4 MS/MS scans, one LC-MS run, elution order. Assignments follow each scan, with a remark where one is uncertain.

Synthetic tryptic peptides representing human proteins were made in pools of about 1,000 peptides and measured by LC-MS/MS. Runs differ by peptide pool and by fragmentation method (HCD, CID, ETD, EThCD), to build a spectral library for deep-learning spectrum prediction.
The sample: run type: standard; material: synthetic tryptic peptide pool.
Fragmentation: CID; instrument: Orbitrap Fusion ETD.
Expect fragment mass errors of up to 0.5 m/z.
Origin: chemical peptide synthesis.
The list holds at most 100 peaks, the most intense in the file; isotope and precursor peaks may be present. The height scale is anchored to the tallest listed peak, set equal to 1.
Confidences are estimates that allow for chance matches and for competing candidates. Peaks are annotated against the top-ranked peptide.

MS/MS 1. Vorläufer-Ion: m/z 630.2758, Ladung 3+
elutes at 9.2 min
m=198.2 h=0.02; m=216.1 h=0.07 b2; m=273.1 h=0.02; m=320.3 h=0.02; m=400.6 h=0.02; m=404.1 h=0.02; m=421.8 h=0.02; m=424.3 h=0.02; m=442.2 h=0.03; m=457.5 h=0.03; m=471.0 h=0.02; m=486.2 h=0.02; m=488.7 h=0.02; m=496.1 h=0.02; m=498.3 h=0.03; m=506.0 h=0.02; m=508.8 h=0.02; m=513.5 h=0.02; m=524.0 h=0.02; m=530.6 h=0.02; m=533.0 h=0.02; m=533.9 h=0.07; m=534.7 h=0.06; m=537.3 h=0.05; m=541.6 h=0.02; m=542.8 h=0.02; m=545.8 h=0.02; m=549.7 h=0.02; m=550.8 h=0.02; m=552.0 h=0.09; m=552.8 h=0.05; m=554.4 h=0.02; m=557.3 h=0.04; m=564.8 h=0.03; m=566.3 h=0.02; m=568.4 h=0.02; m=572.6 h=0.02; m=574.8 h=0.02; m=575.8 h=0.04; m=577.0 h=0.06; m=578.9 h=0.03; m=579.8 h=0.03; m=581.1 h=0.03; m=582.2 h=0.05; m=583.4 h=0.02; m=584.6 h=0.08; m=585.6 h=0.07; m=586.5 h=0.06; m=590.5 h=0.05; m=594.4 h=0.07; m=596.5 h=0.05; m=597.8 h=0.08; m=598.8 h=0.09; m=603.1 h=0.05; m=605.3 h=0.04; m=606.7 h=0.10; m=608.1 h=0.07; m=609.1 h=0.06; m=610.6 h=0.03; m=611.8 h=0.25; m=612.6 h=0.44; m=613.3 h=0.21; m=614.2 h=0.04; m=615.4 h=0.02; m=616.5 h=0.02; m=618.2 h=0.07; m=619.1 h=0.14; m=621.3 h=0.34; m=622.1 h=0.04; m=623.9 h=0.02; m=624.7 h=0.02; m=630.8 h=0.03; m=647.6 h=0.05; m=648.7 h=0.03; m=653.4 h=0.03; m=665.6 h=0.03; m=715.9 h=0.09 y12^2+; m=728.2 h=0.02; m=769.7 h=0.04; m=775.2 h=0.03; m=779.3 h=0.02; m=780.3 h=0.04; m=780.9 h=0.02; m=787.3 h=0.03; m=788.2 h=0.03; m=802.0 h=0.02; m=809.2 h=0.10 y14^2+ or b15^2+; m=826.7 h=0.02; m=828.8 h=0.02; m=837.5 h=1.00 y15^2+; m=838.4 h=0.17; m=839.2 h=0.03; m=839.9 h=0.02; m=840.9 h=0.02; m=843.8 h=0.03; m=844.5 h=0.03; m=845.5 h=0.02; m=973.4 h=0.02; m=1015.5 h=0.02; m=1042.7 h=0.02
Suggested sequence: SQGGETC[Carbamidomethyl]QQGC[Carbamidomethyl]PGRNPR
Confidence: secure, 99%
PTMs: carbamidomethylation on C7 and carbamidomethylation on C11
Backbone bonds with an ion: 2 of 16

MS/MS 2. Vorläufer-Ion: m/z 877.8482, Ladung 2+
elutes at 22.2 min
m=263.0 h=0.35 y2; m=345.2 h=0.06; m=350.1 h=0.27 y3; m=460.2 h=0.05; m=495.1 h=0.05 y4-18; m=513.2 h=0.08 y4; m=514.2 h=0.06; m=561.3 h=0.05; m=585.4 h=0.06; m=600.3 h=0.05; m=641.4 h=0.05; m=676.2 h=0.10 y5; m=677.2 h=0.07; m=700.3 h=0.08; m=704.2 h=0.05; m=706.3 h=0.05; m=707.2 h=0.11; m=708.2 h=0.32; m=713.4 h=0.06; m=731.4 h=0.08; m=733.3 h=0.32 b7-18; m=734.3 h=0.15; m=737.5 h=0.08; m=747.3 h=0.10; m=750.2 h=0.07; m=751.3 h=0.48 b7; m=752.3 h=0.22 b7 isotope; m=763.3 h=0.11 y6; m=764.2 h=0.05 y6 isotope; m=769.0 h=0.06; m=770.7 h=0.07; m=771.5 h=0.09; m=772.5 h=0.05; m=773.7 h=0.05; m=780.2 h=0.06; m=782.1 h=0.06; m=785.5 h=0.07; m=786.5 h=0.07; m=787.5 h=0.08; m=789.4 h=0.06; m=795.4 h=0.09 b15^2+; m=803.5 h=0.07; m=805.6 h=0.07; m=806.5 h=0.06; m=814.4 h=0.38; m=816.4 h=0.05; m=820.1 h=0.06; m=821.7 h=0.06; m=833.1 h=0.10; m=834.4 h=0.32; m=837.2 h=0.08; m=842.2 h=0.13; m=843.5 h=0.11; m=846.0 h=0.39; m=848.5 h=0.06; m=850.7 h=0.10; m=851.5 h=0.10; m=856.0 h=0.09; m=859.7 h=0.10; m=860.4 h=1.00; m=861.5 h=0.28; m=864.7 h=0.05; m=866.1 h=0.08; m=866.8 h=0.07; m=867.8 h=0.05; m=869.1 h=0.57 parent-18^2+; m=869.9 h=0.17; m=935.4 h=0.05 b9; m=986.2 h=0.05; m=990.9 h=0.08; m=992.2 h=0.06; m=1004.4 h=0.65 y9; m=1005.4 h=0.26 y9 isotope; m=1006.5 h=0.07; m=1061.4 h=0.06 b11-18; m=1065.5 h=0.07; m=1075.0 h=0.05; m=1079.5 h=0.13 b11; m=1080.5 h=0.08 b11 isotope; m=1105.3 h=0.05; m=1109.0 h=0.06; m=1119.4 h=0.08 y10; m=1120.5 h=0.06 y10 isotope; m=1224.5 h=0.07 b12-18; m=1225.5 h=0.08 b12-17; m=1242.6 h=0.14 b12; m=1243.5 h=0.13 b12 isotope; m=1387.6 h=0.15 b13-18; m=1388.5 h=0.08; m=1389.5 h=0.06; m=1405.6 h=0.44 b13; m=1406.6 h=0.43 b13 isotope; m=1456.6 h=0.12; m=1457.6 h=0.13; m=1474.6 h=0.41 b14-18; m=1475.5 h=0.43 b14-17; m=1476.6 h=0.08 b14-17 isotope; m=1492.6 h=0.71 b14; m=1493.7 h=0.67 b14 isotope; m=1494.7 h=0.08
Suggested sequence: EHGPNTDPSGSYYSPM[Oxidation]
Confidence: secure, 99%
PTMs: oxidation on M16
Backbone bonds with an ion: 9 of 15

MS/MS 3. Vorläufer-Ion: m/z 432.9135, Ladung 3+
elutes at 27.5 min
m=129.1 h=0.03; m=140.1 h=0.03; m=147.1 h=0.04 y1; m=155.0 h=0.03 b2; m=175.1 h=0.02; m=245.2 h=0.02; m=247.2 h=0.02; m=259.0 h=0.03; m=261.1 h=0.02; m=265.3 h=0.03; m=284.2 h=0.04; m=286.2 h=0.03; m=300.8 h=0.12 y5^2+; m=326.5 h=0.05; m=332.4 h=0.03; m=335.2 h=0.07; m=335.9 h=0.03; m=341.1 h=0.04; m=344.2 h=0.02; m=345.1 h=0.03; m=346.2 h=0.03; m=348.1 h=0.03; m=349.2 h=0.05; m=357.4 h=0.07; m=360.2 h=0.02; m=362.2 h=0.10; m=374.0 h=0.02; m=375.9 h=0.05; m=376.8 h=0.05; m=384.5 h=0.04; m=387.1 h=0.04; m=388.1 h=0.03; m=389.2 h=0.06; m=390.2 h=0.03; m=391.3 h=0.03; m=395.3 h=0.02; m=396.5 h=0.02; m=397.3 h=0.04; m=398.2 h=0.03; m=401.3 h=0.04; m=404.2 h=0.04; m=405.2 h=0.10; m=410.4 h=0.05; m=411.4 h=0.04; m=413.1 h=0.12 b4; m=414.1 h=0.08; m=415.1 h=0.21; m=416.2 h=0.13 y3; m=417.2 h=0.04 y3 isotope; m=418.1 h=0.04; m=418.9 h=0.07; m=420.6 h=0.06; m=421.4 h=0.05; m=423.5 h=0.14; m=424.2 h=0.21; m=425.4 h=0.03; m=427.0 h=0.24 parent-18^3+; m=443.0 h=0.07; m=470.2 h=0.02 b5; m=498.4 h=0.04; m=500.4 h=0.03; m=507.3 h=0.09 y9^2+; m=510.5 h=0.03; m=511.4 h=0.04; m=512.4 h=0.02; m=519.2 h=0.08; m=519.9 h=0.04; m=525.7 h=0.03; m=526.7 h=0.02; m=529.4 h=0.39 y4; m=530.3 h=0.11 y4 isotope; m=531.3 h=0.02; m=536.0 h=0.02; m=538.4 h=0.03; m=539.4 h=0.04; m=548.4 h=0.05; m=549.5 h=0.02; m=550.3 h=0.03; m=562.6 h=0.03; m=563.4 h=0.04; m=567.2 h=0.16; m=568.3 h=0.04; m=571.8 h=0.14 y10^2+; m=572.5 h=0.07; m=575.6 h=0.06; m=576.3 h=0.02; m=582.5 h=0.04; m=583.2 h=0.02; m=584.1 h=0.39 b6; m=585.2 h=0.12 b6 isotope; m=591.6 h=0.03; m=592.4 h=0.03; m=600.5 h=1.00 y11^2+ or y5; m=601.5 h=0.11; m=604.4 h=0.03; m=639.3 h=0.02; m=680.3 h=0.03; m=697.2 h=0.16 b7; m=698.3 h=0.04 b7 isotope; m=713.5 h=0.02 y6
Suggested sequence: PGEEGNIAIRIK
Confidence: secure, 99%
PTMs: none
Backbone bonds with an ion: 9 of 11

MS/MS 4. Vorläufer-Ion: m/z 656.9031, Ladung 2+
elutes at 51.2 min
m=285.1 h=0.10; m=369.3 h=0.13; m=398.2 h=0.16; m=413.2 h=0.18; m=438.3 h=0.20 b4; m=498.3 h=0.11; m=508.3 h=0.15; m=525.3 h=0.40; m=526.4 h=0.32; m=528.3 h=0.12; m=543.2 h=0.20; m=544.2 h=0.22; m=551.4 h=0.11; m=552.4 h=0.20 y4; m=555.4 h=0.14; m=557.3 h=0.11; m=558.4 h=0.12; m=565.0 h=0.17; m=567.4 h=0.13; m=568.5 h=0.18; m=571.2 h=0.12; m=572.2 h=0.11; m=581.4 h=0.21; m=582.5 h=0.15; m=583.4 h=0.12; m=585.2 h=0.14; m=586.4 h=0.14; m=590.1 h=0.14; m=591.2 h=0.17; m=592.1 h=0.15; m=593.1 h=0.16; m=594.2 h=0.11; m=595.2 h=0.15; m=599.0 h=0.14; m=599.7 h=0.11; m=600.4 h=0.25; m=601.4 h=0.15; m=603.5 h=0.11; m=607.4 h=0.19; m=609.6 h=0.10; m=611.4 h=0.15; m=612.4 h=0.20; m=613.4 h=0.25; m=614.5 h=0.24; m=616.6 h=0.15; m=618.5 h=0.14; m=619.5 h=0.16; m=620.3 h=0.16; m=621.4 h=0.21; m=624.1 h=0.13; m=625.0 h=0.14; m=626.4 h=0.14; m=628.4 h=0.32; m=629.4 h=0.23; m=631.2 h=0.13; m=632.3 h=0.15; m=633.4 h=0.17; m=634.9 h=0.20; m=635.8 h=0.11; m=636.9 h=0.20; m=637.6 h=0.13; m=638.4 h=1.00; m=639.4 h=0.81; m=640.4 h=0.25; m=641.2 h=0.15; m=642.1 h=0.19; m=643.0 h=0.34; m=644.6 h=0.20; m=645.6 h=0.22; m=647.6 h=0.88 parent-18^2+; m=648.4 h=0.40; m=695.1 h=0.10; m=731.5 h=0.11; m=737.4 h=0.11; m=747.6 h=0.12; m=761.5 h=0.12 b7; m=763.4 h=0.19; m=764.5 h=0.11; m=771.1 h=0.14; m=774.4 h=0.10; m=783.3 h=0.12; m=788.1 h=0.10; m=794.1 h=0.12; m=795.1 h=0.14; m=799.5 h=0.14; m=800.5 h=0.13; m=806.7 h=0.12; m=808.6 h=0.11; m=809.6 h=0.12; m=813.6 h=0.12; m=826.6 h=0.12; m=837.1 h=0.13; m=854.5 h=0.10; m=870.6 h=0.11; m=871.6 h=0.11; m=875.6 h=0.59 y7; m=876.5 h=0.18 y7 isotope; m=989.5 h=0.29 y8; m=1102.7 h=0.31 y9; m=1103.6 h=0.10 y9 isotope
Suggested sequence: PILNPLIYTLR
Confidence: uncertain, 55%